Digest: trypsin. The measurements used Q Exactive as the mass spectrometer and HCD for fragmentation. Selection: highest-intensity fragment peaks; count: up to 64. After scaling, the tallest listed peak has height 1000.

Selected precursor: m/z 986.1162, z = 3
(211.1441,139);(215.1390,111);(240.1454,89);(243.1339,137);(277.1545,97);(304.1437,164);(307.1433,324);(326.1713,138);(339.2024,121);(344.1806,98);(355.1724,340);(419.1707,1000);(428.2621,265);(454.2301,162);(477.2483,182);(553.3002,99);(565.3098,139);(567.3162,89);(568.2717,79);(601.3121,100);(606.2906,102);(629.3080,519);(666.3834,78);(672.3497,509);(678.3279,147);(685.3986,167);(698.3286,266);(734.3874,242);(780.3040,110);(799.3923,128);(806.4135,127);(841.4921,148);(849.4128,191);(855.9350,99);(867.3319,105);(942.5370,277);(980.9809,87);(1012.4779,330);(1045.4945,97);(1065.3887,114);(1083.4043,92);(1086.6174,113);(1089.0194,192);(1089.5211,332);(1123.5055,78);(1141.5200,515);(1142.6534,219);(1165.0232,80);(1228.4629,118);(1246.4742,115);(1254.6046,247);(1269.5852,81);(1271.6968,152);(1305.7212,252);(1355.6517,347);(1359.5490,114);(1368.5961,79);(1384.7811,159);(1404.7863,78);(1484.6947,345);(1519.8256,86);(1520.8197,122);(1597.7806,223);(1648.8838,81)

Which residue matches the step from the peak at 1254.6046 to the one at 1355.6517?
Gap of 101.0471 observed, consistent with residue mass 101.0477 for threonine (T).

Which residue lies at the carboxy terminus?
Lysine, K.

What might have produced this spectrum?
M[+15.9949]RDPLC[+47.9847]SESYLLETIEYDKEGIC[+57.0215]K
Assignment confidence: high, 90%

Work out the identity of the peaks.
| m/z | ion |
|---|---|
| 307.1433 | y2 |
| 477.2483 | y4 |
| 606.2906 | y5 |
| 734.3874 | y6 |
| 849.4128 | y7 |
| 1012.4779 | y8 |
| 1141.5200 | y9 |
| 1254.6046 | y10 |
| 1355.6517 | y11 |
| 678.3279 | y11 2+ |
| 1484.6947 | y12 |
| 1597.7806 | y13 |
| 799.3923 | y13 2+ |
| 855.9350 | y14 2+ |
| 980.9809 | y16 2+ |
| 1045.4945 | y17 2+ |
| 1089.0194 | y18 2+ |
| 1269.5852 | y21 2+ |
| 304.1437 | b2 |
| 419.1707 | b3 |
| 629.3080 | b5 |
| 780.3040 | b6 |
| 867.3319 | b7 |
| 1083.4043 | b9 |
| 1246.4742 | b10 |
| 1359.5490 | b11 |
| 1123.5055 | y9-H2O |
| 240.1454 | b2-CH4SO |
| 355.1724 | b3-CH4SO |
| 565.3098 | b5-CH4SO |
| 1065.3887 | b9-H2O |
| 1228.4629 | b10-H2O |
| 601.3121 | a5 |
| 211.1441 | int(PL) |
| 215.1390 | int(TI) |
| 243.1339 | int(LE) |
| 277.1545 | int(YL) |
| 326.1713 | int(DPL) |
| 344.1806 | int(LET) |
| 1089.5211 | y18 2+ isotope |

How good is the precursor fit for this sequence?
The theoretical value, m/z 986.1135, yields a relative error of +2.7 ppm.